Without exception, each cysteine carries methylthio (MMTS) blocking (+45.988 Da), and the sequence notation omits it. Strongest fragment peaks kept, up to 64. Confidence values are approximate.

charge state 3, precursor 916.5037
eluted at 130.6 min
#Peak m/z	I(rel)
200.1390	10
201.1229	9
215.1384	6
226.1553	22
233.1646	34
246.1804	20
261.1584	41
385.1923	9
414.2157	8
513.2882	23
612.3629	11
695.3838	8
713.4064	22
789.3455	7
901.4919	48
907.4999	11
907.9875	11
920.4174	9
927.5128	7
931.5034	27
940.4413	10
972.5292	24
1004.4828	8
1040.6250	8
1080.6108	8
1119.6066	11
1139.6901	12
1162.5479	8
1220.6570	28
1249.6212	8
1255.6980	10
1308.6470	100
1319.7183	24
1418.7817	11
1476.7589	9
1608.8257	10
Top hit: IFVDNKPIIVTAKPSALMYEQLEK (prob. 0.90)
Precursor error: -3.1 ppm
Bonds covered: 6 of 23
Protein match: Uncharacterized protein YOL098C (YOL098C, Q12496)
Organism: Saccharomyces cerevisiae
Observed mass: 2746.489 Da
Fragment ions: a2 = 233.1646 | b2 = 261.1584 | b11-NH3++ = 612.3629 | b8 = 927.5128 | y7 = 940.4413 | b9 = 1040.6250 | b10 = 1139.6901 | y11 = 1308.6470 | y14 = 1608.8257

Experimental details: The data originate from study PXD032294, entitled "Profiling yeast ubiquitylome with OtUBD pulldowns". Material from Saccharomyces cerevisiae was analysed. Sample details: material: whole cell lysate, affinity pulldown eluate; medium: YPD; time: mid-exponential phase. Proteolysis: trypsin. Which instrument? Q Exactive.